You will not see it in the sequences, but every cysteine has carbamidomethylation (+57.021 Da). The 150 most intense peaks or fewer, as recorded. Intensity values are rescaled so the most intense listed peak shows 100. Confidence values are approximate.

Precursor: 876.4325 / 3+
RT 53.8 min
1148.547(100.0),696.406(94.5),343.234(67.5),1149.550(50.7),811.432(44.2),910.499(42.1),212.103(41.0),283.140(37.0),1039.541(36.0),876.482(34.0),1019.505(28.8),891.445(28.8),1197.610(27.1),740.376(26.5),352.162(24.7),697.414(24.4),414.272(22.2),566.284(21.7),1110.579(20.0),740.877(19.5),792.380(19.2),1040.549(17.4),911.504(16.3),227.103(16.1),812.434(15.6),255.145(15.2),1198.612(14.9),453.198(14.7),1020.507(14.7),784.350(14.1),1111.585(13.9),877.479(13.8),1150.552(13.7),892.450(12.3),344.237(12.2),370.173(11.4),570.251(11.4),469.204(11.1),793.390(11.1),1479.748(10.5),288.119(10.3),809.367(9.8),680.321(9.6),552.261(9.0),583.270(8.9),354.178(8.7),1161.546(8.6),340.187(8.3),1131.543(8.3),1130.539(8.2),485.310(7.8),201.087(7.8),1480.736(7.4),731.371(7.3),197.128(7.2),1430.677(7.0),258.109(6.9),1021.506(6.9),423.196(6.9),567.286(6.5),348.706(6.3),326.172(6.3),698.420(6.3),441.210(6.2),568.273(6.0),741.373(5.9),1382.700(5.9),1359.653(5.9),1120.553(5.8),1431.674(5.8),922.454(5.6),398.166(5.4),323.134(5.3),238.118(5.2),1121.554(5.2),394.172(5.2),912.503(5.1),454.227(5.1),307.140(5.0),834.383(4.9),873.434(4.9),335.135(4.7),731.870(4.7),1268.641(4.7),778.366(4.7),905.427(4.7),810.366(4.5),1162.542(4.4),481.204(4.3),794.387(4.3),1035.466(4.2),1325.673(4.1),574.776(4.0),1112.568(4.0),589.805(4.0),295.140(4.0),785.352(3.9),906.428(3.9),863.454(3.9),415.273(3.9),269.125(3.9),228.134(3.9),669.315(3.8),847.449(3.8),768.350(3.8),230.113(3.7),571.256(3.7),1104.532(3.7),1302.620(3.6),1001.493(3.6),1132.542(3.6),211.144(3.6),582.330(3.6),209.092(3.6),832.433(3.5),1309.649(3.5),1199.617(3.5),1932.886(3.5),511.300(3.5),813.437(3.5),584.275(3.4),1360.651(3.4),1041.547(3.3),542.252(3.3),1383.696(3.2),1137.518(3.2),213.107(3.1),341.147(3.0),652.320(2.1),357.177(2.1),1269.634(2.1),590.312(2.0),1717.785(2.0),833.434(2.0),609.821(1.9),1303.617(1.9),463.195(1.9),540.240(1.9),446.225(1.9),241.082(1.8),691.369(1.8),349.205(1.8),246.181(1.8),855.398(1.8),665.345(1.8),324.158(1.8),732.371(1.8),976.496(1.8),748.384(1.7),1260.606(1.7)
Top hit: LPEPEPEVQEPGGASAEVDPNAAPVK - 98%
Modifications: none
Chemical formula: C114H179N29O42
From protein: General secretion pathway protein C (gspC, Q1D9D9)
Protein positions: 85-110
Observed mass: 2626.276 Da
Residues whose order the peaks leave open: L1-P2, P4-E5, P6-E7, P20-N21, V25-K26
Annotated peaks:
mz,ion
197.128,internal-PV
201.087,internal-AE
209.092,internal-PE-H2O
211.144,b2
212.103,internal-PN
213.107,internal-PN isotope
227.103,internal-PE
228.134,internal-VQ
230.113,internal-ASA
246.181,y2
258.109,internal-QE
283.140,internal-PNA
288.119,internal-SAE
324.158,internal-PEP
326.172,internal-PEV
340.187,b3
341.147,internal-EPGG
343.234,y3
344.237,y3 isotope
348.706,y7^2
349.205,y7^2 isotope
354.178,internal-PNAA
357.177,internal-EVQ
370.173,internal-PGGAS
398.166,internal-DPNA
414.272,y4
415.273,y4 isotope
441.210,internal-PGGASA
453.198,internal-PEPE
454.227,internal-PEVQ
485.310,y5
566.284,b5
567.286,b5 isotope
582.330,y6-NH3
583.270,internal-PEVQE
584.275,internal-PEVQE isotope
680.321,internal-PEPEVQ
696.406,y7
697.414,y7 isotope
698.420,y7 2nd isotope
731.371,y16-H2O^2
731.870,y16-H2O^2 isotope
732.371,y16-H2O^2 2nd isotope
740.376,y16^2
740.877,y16^2 isotope
741.373,y16^2 2nd isotope
792.380,b7
793.390,b7 isotope
794.387,b7 2nd isotope
811.432,y8
812.434,y8 isotope
813.437,y8 2nd isotope
863.454,a8
873.434,b8-H2O
891.445,b8
892.450,b8 isotope
910.499,y9
911.504,y9 isotope
912.503,y9 2nd isotope
1001.493,b9-H2O
1019.505,b9
1020.507,b9 isotope
1021.506,b9 2nd isotope
1039.541,y10
1040.549,y10 isotope
1041.547,y10 2nd isotope
1110.579,y11
1111.585,y11 isotope
1120.553,a10
1121.554,a10 isotope
1130.539,b10-H2O
1131.543,b10-H2O isotope
1132.542,b10-H2O 2nd isotope
1148.547,b10
1149.550,b10 isotope
1150.552,b10 2nd isotope
1197.610,y12
1198.612,y12 isotope
1199.617,y12 2nd isotope
1268.641,y13
1269.634,y13 isotope
1302.620,b12
1303.617,b12 isotope
1325.673,y14
1359.653,b13
1360.651,b13 isotope
1382.700,y15
1383.696,y15 isotope
1430.677,b14
1431.674,b14 isotope
1479.748,y16
1717.785,b17

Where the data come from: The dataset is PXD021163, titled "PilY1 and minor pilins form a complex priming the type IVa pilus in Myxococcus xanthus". Sampled organism(s): Myxococcus xanthus DK 1622. The protease used was trypsin. Mass spectrometer: Q Exactive.